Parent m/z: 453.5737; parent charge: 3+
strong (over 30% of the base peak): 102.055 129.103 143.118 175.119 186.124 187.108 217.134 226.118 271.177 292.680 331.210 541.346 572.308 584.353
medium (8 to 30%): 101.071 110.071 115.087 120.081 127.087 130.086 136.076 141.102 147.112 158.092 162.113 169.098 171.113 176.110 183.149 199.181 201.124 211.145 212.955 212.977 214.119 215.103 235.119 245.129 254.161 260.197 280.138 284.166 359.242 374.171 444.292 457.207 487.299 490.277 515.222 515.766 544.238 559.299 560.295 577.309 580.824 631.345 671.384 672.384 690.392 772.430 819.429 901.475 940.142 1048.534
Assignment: NVPFETSPQAIR - 99%
Modifications: none
Calculated mass: 1357.6990 Da
Error: +0.2 ppm
Cleavages seen: 9 of 11
Source protein: Two pore channel 3 (TPC3, C4IXV8)
Measured neutral mass: 1357.699 Da
Residues the ladder does not order: N1-V2, A10-I11
Fragment assignments: 186.12 -> a2 | 102.06 -> imm E | 584.35 -> y5 | 271.18 -> y2-NH3 | 175.12 -> y1 | 292.68 -> y5++ | 214.12 -> b2 | 515.77 -> y9-H2O++ | 901.48 -> y8 | 120.08 -> imm F | 359.24 -> y3 | 374.17 -> int(PFE) | 772.43 -> y7 | 671.38 -> y6 | 487.30 -> y4 | 284.17 -> y5-NH3++ | 1048.53 -> y9 | 158.09 -> y1-NH3 | 101.07 -> imm Q
Probable second peptide in the scan: AAHPLSIEPIGVR, 3+, precursor 453.93. Ions: 331.21 -> y3 | 444.29 -> y4 | 490.28 -> b5 | 541.35 -> y5 | 577.31 -> b6 | 690.39 -> b7

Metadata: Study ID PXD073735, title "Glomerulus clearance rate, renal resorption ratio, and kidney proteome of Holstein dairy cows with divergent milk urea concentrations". This one is from Bos taurus. The sample: strain: German Holstein; material: kidney cortex and medulla; medium: total mixed ration, 15% crude protein. The protein sample was treated with trypsin for digestion. Instrument: Q Exactive HF.